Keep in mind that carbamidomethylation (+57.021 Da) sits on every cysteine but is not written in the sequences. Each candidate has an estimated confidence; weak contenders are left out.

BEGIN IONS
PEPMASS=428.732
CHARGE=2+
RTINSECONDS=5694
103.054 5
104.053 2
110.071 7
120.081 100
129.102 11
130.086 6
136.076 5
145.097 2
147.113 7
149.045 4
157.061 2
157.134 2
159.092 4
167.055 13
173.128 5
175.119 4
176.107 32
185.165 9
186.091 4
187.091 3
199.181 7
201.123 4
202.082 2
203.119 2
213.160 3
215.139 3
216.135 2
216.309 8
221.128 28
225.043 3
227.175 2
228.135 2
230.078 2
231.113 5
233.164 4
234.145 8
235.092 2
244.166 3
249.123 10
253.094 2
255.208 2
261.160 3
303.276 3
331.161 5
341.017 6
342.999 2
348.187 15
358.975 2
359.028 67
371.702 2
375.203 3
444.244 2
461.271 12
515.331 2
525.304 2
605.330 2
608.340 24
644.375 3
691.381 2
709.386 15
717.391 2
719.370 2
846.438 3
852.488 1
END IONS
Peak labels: 120.081 [imm F] | 221.128 [a2+] | 608.340 [y5+] | 348.187 [y3+] | 709.386 [y6+] | 461.271 [y4+] | 129.102 [y1-H2O+] | 249.123 [b2+] | 234.145 [y2+] | 147.113 [y1+] | 130.086 [y1-NH3+] | 231.113 [b2-H2O+] | 331.161 [y3-NH3+] | 233.164 [int(FL-CO)] | 261.160 [int(FL)] | 375.203 [int(FLN)] | 202.082 [int(NS)] | 216.135 [y2-H2O+] | 444.244 [y4-NH3+] | 228.135 [int(LN)] | 691.381 [y6-H2O+]
Candidate: FTFLNSK (confident, 99%)
Mods: none
Elemental formula: C41H61N9O11
Theoretical neutral mass: 855.4491 Da
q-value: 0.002
Observed mass: 855.449 Da

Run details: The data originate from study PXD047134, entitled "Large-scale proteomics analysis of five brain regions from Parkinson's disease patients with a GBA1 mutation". The origin of the sample is Homo sapiens. The sample: material: brain tissue; clinical group: control. Proteolysis: trypsin. Fragment spectra were generated by HCD and measured on Q Exactive HF.